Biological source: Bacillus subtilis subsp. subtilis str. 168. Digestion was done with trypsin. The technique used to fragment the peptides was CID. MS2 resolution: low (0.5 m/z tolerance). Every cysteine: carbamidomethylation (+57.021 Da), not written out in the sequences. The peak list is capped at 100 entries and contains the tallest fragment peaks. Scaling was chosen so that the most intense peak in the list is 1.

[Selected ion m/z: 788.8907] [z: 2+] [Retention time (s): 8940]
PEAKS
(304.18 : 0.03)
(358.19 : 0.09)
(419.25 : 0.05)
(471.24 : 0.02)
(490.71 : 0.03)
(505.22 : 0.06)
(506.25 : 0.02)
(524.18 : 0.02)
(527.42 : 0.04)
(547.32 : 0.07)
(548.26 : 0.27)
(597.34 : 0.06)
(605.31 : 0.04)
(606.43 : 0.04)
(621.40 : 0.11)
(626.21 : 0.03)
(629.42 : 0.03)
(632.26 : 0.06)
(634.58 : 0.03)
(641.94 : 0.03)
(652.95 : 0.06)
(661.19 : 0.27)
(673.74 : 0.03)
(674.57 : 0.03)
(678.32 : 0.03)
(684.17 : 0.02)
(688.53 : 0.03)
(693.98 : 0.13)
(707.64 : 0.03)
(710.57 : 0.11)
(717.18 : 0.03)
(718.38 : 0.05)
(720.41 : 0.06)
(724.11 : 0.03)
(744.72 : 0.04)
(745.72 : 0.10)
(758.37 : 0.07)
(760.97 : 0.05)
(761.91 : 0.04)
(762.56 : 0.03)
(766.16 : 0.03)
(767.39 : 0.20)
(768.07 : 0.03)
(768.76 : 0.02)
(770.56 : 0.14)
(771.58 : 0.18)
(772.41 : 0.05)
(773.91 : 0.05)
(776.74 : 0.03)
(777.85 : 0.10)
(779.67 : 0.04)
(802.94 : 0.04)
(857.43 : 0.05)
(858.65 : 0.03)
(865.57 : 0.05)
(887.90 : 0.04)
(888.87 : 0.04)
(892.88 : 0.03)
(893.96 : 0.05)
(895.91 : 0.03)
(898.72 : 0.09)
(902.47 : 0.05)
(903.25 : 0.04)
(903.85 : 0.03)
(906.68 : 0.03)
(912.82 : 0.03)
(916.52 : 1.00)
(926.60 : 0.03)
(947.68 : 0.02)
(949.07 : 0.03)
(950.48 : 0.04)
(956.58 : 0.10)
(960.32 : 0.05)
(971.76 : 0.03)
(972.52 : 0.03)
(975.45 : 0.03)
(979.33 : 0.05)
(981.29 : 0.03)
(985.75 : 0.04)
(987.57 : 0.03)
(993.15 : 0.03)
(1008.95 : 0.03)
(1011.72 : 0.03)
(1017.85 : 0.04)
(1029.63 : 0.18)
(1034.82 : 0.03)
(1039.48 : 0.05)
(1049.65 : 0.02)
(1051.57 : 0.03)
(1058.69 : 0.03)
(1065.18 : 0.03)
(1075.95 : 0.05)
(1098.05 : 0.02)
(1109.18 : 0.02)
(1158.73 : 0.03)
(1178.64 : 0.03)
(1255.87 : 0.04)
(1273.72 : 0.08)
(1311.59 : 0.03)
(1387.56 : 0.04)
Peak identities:
621.40: y5
720.41: y6 +V
916.52: y8 +PV
1029.63: y9 +L
1158.73: y10 +E
1273.72: y11 +D
693.98: y12^2 +L
304.18: b2 +(carb)-FL
419.25: b3 +D
548.26: b4 +E
661.19: b5 +L
758.37: b6 +P
857.43: b7 +V
956.58: b8 +V
Plausible peptides:
1. (carb)-FLDELPVVDETEK [90%]
Modified residues: carbamylation on the N-terminus | Calculated monoisotopic mass: 1575.7668 Da | Precursor mass error: +0.0 ppm | Explained intensity: 39% | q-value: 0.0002 | Source protein: Uncharacterized protein YddK (yddK, P96648) | Precursor neutral mass: 1575.767 Da | Order taken from the database: D9-K13